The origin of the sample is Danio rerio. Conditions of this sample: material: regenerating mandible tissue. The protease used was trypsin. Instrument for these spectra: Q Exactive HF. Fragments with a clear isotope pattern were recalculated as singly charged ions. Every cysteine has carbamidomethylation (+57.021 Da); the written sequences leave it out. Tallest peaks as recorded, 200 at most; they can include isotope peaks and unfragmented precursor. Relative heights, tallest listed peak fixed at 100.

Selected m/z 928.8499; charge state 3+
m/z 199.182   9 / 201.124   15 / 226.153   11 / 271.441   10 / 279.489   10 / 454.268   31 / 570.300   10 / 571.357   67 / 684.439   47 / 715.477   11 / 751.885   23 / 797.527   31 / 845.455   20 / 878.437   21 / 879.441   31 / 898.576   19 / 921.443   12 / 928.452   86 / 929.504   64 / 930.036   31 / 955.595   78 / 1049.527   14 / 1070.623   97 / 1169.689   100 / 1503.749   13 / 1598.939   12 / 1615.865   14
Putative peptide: KPEVPFFGPLFDGAIVDGTILPTVVR
Assignment confidence: 90%
Modifications: none | Mass error: +0.6 ppm | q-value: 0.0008 | From protein: Ral GTPase-activating protein subunit alpha-1 isoform X1 (ralgapa1, A0AC58HQV3) | Location: 2365-2390 | Protein's organism: Danio rerio | Measured neutral mass: 2783.528 Da
Annotated peaks: y5 (571.357); y6 (684.439); y7 (797.527); y8 (898.576); y9 (955.595); y10 (1070.623); y11 (1169.689); b2 (226.153); b4 (454.268); b7 (845.455); b14++ (751.885); b15 (1615.865); int TV (201.124)